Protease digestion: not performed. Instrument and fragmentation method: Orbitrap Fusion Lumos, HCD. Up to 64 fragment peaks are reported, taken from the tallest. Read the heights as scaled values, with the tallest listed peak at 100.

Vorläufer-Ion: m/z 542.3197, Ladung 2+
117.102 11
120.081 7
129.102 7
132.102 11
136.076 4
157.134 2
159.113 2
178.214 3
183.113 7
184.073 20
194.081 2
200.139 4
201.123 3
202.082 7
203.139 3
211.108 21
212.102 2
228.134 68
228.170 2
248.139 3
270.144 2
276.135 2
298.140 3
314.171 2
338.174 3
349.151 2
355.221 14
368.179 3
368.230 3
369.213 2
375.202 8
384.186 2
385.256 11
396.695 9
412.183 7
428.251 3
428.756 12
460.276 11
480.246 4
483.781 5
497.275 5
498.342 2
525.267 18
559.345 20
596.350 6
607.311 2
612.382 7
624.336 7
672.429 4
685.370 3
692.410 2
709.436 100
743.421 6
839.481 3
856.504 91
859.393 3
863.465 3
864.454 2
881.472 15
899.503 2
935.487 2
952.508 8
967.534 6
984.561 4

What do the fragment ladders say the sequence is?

At charge 2+, a precursor m/z of 542.3197 gives a neutral mass of 1082.625 Da.

y series, read from the C-terminus, beginning at water plus a proton (19.018):
y1 132.102: +113.084 = L/I
y3 385.256: +253.154 = perhaps P + R (order unknown)
y4 498.342: +113.086 = L/I
y5 612.382: +114.040 = N
y6 709.436: +97.054 = P
y7 856.504: +147.068 = F
y8 984.561: +128.057 = Q
Interval from the last y ion to the full peptide (MH+): 99.07 = V

b series | from N-terminus | start H+ (1.007):
b2 228.134: +227.127 = perhaps A + R, or L/I + N, or Q + V (order unknown)
b3 375.202: +147.068 = F

Sequence with mass gaps: VQFPNL<253.154>L. Read L as L or I.

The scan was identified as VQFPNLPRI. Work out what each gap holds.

253.154 = PR (calculated 253.154)
Its calculated mass is 1082.624 Da, and the precursor gives 1082.625.

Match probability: 99%
Ions assigned: imm(F) = 120.081, y1 = 132.102, a2 = 200.139, b2-NH3 = 211.108, internal-PN = 212.102, b2 = 228.134, internal-QF-CO = 248.139, internal-QF = 276.135, y6^2+ = 355.221, y3-NH3 = 368.230, b3 = 375.202, y3 = 385.256, y7^2+ = 428.756, y4 = 498.342, y5 = 612.382, y6-NH3 = 692.410, y6 = 709.436, y7-NH3 = 839.481, y7 = 856.504, y8-NH3 = 967.534, y8 = 984.561